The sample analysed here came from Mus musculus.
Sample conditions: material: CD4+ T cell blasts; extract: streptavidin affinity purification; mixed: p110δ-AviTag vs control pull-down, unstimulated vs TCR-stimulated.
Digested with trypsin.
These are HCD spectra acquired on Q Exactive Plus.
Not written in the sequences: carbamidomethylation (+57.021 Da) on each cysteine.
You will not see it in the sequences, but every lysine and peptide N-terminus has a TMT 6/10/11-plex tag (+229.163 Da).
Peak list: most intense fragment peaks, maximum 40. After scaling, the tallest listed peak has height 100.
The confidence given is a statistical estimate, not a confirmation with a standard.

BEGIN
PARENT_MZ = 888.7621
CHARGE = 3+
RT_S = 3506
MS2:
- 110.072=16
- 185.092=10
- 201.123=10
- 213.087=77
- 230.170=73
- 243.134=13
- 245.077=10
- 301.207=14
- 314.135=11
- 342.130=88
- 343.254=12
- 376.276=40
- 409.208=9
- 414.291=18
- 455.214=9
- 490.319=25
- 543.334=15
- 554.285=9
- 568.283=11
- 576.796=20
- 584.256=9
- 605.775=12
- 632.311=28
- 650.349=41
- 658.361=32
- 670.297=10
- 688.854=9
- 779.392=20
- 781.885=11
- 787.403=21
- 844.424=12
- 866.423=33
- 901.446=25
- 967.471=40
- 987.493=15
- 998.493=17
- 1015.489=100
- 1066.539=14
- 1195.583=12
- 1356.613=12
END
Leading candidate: AIEDEGGNPDEIEVTSECNK
Assignment confidence: very strong
Modified residues: only the fixed ones
Calculated monoisotopic mass: 2663.2638 Da
Bonds covered: 17 of 19
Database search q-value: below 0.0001
Peak annotations: internal-PD-CO at 185.092 | internal-VT at 201.123 | internal-PD at 213.087 | intact tag at 230.170 | internal-IE at 243.134 | internal-ED at 245.077 | b1 at 301.207 | internal-PDE at 342.130 | y1 at 376.276 | b2 at 414.291 | internal-PDEI at 455.214 | y2 at 490.319 | b3 at 543.334 | internal-PDEIE at 584.256 | y3 at 650.349 | b4 at 658.361 | y4 at 779.392 | b5 at 787.403 | b6 at 844.424 | y5 at 866.423 | b7 at 901.446 | y6 at 967.471 | a8 at 987.493 | b8 at 1015.489 | y7 at 1066.539 | y8 at 1195.583 | b11 at 1356.613